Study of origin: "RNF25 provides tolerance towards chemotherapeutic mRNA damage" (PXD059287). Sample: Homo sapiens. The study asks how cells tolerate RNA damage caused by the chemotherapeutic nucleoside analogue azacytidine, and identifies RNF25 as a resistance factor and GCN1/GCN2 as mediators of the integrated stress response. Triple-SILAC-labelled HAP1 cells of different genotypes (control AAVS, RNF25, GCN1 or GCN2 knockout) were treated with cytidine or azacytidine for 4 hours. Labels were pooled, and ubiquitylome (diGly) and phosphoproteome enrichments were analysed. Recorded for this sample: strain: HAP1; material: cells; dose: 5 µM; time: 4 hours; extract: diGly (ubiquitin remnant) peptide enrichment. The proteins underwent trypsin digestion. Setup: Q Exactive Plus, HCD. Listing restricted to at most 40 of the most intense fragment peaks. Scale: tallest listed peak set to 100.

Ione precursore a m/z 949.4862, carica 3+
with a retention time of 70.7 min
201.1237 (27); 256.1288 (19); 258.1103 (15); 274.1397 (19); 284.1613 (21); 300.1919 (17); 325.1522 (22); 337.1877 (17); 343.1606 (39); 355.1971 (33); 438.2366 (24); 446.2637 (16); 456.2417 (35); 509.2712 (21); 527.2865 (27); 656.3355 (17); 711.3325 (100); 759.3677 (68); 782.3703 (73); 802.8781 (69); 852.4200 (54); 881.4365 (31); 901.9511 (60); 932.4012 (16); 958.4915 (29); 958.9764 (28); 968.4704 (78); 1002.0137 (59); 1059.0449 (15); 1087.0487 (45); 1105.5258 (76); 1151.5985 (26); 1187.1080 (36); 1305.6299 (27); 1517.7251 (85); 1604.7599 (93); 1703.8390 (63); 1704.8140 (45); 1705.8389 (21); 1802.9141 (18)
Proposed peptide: TATSLAEGLSLVVSPDSIHSVAPENEGR[Label:13C(6)15N(4)]
Conf.: 99%
Alternatives: n/a
Modifications: a heavy SILAC label on R28; Monoisotopic mass: 2845.4333 Da; Protein match: Transmembrane protein 43 (TMEM43, Q9BTV4); Position in protein: 60-87; Protein's organism: Homo sapiens; Precursor neutral mass: 2845.437 Da
Fragment matches:
mz,ion
201.1237,internal SL
256.1288,b3-H2O
258.1103,internal AEG
274.1397,b3
284.1613,internal VSP
300.1919,internal SLV
343.1606,b4-H2O
355.1971,internal SVAP
456.2417,b5-H2O
527.2865,b6-H2O
656.3355,b7-H2O
711.3325,y6
759.3677,y14(2+)
782.3703,y7
802.8781,y15(2+)
852.4200,y16(2+)
881.4365,y8
901.9511,y17(2+)
958.4915,y18(2+)
968.4704,y9
1002.0137,y19(2+)
1087.0487,y21(2+)
1105.5258,y10
1151.5985,y22(2+)
1187.1080,y23(2+)
1305.6299,y12
1517.7251,y14
1604.7599,y15
1703.8390,y16
1802.9141,y17